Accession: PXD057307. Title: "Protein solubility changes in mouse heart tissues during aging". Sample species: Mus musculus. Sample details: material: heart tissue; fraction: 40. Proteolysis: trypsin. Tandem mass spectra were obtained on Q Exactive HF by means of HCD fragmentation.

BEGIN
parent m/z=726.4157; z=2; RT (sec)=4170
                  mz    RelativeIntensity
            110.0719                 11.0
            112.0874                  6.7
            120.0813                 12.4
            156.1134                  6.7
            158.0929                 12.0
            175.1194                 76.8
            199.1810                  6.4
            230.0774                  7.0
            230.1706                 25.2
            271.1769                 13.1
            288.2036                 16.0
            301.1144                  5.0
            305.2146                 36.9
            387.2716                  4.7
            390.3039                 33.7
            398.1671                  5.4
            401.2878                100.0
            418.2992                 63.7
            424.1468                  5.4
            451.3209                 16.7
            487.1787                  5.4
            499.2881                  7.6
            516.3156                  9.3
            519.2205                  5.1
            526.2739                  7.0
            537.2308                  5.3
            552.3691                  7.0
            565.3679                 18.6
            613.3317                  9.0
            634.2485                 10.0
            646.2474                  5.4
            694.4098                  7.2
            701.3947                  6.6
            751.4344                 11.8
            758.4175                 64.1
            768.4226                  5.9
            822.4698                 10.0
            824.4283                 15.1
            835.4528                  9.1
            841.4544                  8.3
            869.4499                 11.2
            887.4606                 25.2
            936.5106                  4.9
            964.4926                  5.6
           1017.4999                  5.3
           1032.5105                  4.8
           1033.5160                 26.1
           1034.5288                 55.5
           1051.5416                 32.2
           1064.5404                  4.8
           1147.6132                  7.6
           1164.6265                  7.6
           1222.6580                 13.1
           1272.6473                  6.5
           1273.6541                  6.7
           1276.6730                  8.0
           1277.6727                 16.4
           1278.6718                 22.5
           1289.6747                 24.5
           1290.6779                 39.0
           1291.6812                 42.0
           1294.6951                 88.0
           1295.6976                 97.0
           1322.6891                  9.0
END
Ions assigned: 175.12 is y1 +R, 288.20 is y2 +L, 401.29 is y3 +I, 516.32 is y4 +D, 701.39 is y6 +AN, 758.42 is y7 +G, 887.46 is y8 +E, 1034.53 is y9 +F, 418.30 is b1 +[TMTpro]-I, 565.37 is b2 +F, 694.41 is b3 +E, 751.43 is b4 +G, 822.47 is b5 +A, 936.51 is b6 +N, 1051.54 is b7 +D, 1164.63 is b8 +I, 158.09 is y1-17, 271.18 is y2-17, 499.29 is y4-17, 613.33 is y5-17, 869.45 is y8-18, 1017.50 is y9-17, 390.30 is a1, 230.08 is int ND, 301.11 is int AND, 112.09 is immonium R-17, 120.08 is immonium F, 305.21 is intact tag
Candidate peptides:
1) [TMTpro]-IFEGANDILR, 0.99
Modifications: a TMTpro tag on the N-terminus; Molecular formula: C59[13C]7H107N15[15N]2O19; Calculated mass: 1450.8105 Da; Error: +4.4 ppm; Matched intensity: 53%; Backbone bonds with an ion: 9 of 9; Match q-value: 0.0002; Organism: Mus musculus